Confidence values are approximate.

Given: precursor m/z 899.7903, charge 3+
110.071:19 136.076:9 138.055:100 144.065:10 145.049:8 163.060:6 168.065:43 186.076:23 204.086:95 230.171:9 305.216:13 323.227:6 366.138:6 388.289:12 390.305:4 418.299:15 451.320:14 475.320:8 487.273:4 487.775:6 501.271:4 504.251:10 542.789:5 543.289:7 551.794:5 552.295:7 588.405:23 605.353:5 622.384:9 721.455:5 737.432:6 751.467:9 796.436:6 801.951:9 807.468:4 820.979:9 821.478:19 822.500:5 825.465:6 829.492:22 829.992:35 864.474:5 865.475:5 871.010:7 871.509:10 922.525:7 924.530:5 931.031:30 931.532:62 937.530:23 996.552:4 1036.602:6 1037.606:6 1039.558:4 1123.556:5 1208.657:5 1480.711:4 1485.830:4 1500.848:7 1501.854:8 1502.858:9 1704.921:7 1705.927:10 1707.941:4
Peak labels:
| m/z | ion |
|---|---|
| 451.320 | y1 +K(tmtpro) |
| 622.384 | y3 +GN |
| 721.455 | y4 +V |
| 418.299 | b1 +(tmtpro)-L |
| 475.320 | b2 +G |
| 588.405 | b3 +I |
| 751.467 | b4 +Y |
| 822.500 | b5 +A |
| 937.530 | b6 +D |
| 1036.602 | b7 +V |
| 605.353 | y3-17 |
| 390.305 | a1 |
| 138.055 | HexNAc fragment oxonium |
| 144.065 | HexNAc fragment oxonium |
| 168.065 | HexNAc-2H2O oxonium |
| 186.076 | HexNAc-H2O oxonium |
| 204.086 | HexNAc oxonium |
| 366.138 | HexHexNAc oxonium |
| 829.492 | Y0^2 |
| 931.031 | Y1^2 |
| 136.076 | Imm-Y |
| 305.216 | tag ion |
| 829.992 | Y0^2+i |
| 931.532 | Y1^2+i |
| 1037.606 | b7+i |
Assignment: (tmtpro)-LGIYADVGNK(tmtpro), glycosylated (about 1038 Da of glycan, composition uncertain), taking the precursor as the M+1 isotope peak
Match probability: 0.90

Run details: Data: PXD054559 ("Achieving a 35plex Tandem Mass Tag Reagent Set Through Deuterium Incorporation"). Derived from Homo sapiens. Proteins were subjected to digestion with trypsin. Precursors were fragmented using HCD.